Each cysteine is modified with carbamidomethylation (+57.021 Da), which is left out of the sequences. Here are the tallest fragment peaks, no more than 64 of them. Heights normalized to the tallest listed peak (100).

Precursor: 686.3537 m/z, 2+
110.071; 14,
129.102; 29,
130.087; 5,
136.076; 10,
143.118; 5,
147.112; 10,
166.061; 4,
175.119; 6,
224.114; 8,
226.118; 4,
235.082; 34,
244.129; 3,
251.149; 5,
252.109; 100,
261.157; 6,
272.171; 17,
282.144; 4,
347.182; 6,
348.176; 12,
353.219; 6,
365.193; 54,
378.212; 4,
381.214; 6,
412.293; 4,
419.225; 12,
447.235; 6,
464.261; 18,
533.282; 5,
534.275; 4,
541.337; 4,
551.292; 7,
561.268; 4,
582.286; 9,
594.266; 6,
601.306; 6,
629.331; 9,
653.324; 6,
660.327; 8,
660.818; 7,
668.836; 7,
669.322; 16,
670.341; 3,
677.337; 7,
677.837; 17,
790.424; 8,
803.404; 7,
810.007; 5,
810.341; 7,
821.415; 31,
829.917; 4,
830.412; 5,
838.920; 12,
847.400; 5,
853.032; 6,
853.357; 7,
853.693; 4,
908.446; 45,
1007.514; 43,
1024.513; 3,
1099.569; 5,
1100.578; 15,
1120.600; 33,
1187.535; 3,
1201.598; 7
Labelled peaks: 110.07 (Imm-H); 129.10 (y1-18); 130.09 (y1-17); 136.08 (Imm-Y); 147.11 (y1); 224.11 (a2); 235.08 (b2-17); 244.13 (y2-17); 251.15 (int HL); 252.11 (b2); 261.16 (y2); 347.18 (b3-18); 365.19 (b3); 419.23 (y4); 447.24 (b4-17); 464.26 (b4); 533.28 (b5-18); 551.29 (b5); 561.27 (int PAAYAS); 582.29 (y5); 629.33 (y12^2); 653.32 (y6); 677.84 (prec-17^2); 790.42 (b8); 803.40 (y8-18); 821.42 (y8); 908.45 (y9); 1007.51 (y10); 1024.51 (b10); 1120.60 (y11)
What it could be:
  NHLVSPAAYASNK [secure, 99%]
Modifications: none
Calculated monoisotopic mass: 1370.6943 Da
Error: -1.0 ppm
Matched intensity: 71%
Cleavages seen: 11 of 12
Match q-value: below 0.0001
Observed mass: 1370.693 Da
Order not fixed by the main ion series: P6-A7

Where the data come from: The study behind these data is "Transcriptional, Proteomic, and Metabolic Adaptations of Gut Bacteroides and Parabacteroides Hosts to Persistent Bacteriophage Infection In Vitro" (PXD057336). The enzyme used for digestion was trypsin. Acquisition details: instrument Orbitrap Exploris 480, fragmentation HCD.